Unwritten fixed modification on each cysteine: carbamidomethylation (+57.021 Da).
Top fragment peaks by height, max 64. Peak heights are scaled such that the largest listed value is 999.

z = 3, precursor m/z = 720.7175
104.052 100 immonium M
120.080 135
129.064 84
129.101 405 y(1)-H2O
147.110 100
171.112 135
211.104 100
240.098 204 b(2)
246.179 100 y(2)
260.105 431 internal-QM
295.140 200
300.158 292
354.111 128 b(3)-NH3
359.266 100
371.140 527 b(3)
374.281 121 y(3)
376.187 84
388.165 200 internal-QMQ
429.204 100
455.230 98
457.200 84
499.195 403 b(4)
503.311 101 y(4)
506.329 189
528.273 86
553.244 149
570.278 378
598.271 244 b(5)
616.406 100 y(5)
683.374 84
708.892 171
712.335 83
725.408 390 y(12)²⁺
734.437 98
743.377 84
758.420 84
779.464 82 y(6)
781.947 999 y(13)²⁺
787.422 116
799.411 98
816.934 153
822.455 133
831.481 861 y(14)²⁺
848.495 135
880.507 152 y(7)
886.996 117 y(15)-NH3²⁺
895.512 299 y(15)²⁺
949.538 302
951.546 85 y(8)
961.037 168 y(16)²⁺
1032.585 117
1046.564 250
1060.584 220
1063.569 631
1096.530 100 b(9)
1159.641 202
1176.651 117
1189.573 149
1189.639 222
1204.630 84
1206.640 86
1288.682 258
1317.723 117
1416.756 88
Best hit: [-17.0265]-QQMQVLNDRLATYLEKVK
Reliability: 0.99
Modified residues: cyclisation to pyroglutamate on the N-terminus
Theoretical neutral mass: 2159.1409 Da
Precursor error: -4.7 ppm
Bonds covered: 13 of 17
Precursor neutral mass: 2159.131 Da
Order not shown by the fragments: Q1-Q2, N7-R9, V17-K18

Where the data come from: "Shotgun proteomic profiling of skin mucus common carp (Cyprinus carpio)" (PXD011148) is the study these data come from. Sampled organism(s): Cyprinus carpio. Recorded for this sample: material: skin mucus; treatment: non-exposed control; group: non-exposed control. Enzyme used for proteolysis: trypsin. Acquisition was done on TripleTOF 5600.